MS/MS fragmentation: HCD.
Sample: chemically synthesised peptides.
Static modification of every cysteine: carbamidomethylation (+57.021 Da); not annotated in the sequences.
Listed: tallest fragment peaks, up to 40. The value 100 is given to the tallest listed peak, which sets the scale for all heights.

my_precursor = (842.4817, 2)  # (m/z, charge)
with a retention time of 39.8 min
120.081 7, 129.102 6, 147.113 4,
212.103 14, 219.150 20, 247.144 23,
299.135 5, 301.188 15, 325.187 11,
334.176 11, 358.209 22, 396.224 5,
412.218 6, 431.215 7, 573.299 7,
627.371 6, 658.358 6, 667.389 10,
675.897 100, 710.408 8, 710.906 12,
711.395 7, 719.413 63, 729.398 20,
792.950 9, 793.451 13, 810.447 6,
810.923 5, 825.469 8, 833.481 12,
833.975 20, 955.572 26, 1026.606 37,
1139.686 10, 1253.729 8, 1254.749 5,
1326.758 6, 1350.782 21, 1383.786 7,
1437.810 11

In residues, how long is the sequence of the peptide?
16 residues long.

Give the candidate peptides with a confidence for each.
VFSPNLALLRSQGPGK, very strong

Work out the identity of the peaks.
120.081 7 immonium F, 129.102 6 y(1)-H2O, 147.113 4 y(1),
212.103 14 internal PN, 219.150 20 a(2), 247.144 23 b(2),
299.135 5 internal SPN, 301.188 15 y(3), 325.187 11 internal PNL,
334.176 11 b(3), 358.209 22 y(4), 396.224 5 internal PNLA,
412.218 6 internal SPNL, 431.215 7 ?, 573.299 7 y(6),
627.371 6 y(12)++, 658.358 6 b(6), 667.389 10 y(13)-NH3++,
675.897 100 y(13)++, 710.408 8 y(14)-H2O++, 710.906 12 y(14)-NH3++,
711.395 7 ?, 719.413 63 y(14)++, 729.398 20 b(7),
792.950 9 y(15)++, 793.451 13 y(15)++ isotope, 810.447 6 ?,
810.923 5 ?, 825.469 8 y(8)-NH3, 833.481 12 precursor-H2O++,
833.975 20 precursor-NH3++, 955.572 26 b(9), 1026.606 37 y(10),
1139.686 10 y(11), 1253.729 8 y(12), 1254.749 5 ?,
1326.758 6 b(12), 1350.782 21 y(13), 1383.786 7 b(13),
1437.810 11 y(14)

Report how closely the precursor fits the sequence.
Calculation gives m/z 842.4807, hence an error of +1.2 ppm.

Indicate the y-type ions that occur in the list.
y1, y3, y4, y6, y10, y11, y12, y13, y14 and y15.

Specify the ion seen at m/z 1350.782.
mz=1350.782; ion=y(13); description=the last 13 residues (PNLALLRSQGPGK), charge 1+